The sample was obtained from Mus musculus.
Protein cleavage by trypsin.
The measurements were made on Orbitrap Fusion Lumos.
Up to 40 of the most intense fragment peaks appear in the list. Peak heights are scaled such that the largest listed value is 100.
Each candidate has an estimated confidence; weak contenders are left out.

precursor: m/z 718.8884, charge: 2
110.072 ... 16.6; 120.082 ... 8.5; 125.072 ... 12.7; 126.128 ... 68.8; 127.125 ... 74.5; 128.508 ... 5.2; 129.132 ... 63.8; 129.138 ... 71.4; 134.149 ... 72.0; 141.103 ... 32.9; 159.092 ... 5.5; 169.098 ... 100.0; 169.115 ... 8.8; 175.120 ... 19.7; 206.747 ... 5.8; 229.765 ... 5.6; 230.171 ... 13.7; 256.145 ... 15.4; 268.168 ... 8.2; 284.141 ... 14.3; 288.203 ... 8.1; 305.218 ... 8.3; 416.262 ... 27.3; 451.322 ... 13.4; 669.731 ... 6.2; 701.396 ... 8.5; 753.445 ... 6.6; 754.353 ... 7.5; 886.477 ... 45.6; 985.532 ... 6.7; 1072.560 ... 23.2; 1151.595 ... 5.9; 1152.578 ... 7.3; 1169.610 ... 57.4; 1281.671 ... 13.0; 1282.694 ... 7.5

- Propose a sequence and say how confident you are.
  * PAVPWGQGIDIQR	0.99

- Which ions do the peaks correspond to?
  169.098 = b2; 1169.610 = y10; 886.477 = y8; 141.103 = a2; 416.262 = y3; 1072.560 = y9; 175.120 = y1; 701.396 = y6; 268.168 = b3; 1152.578 = y10-NH3; 1151.595 = y10-H2O; 159.092 = immonium W

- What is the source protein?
  Glutamate receptor 1 (Gria1, P23818), residues 327 to 339.